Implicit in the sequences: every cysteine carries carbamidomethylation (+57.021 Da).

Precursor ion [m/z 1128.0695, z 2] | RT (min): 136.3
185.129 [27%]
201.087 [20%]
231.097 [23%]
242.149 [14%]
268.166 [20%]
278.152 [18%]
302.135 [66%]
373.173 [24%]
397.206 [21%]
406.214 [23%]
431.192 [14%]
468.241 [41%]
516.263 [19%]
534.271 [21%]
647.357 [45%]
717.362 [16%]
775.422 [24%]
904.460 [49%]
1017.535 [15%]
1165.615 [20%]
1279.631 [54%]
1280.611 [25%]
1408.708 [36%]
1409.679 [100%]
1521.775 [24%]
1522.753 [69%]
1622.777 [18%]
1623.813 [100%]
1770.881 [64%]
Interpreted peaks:
m/z 278.152: y2 +MK
m/z 406.214: y3 +Q
m/z 534.271: y4 +Q
m/z 647.357: y5 +L
m/z 775.422: y6 +Q
m/z 904.460: y7 +E
m/z 1017.535: y8 +L
m/z 1279.631: y10 +DF
m/z 1521.775: y12 +LE
m/z 1622.777: y13 +T
m/z 185.129: b2 +LA
m/z 516.263: y4-H2O
m/z 268.166: b3-H2O
m/z 397.206: b4-H2O
m/z 468.241: b5-H2O
m/z 302.135: internal ATE
m/z 373.173: internal ATEA
Matches:
- LATEAFTLEDFLEQLQQMK, probability 99%
Chemical formula: C101H159N23O33S
Calculated monoisotopic mass: 2254.1191 Da
Precursor mass error: +2.4 ppm
Observed mass: 2254.124 Da

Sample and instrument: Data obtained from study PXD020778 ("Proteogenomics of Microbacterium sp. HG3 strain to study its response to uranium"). Sample origin: Microbacterium sp. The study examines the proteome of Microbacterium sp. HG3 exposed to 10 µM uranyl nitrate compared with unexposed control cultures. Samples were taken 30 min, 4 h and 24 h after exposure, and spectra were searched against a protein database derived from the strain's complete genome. Conditions of this sample: strain: HG3. Digestion enzyme: trypsin. Source instrument: Q Exactive HF.